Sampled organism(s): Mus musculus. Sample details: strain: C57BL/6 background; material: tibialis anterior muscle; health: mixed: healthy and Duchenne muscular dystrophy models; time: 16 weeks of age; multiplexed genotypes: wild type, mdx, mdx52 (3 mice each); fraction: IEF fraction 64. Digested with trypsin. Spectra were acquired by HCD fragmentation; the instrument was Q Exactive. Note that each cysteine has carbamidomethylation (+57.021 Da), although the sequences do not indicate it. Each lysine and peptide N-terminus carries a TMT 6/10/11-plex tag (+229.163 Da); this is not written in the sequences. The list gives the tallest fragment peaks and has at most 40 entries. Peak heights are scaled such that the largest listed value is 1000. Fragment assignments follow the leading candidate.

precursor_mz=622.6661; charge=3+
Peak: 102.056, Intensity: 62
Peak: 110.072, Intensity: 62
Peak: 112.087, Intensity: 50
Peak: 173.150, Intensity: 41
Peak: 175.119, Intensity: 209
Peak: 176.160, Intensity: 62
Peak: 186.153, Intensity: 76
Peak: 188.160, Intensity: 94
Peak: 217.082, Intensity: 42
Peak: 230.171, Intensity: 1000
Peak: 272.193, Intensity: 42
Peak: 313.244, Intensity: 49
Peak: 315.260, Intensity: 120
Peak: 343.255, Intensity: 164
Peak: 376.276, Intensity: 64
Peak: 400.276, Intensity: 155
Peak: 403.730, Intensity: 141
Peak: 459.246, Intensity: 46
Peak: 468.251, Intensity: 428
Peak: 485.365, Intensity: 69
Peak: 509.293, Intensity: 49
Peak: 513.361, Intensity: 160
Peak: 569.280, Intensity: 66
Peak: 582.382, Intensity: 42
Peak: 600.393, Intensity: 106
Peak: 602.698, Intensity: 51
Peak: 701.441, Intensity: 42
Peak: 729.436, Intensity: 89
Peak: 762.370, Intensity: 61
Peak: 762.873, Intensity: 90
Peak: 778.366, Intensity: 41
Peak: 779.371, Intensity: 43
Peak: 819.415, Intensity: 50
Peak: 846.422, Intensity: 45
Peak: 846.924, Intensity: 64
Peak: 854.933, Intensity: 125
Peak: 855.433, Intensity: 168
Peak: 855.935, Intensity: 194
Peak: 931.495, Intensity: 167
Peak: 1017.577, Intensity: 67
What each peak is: 175.119 y1 +R; 403.730 y4^2+ +NCK; 468.251 y5^2+ +E; 569.280 y7^2+ +SD; 762.370 y11^2+; 343.255 b1 +L; 400.276 b2 +G; 513.361 b3 +L; 600.393 b4 +S; 729.436 b5 +E; 931.495 b7 +SD; 459.246 y5-H2O^2+; 582.382 b4-H2O; 315.260 a1; 485.365 a3; 701.441 a5; 217.082 SE internal; 102.056 immonium E; 112.087 immonium R-NH3; 230.171 intact tag; 762.873 y11^2+ M+1
Proposed peptides: {"LGLSESDENCKR": "99%"}
Mods: only the fixed ones | Monoisotopic mass: 1864.9719 Da | Error: +2.5 ppm | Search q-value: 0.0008 | From protein: Ubiquitin carboxyl-terminal hydrolase 24 (Usp24, B1AY13) | Residues: 160-171 | Organism: Mus musculus | Residues the ladder does not order: S6-D7, N9-K11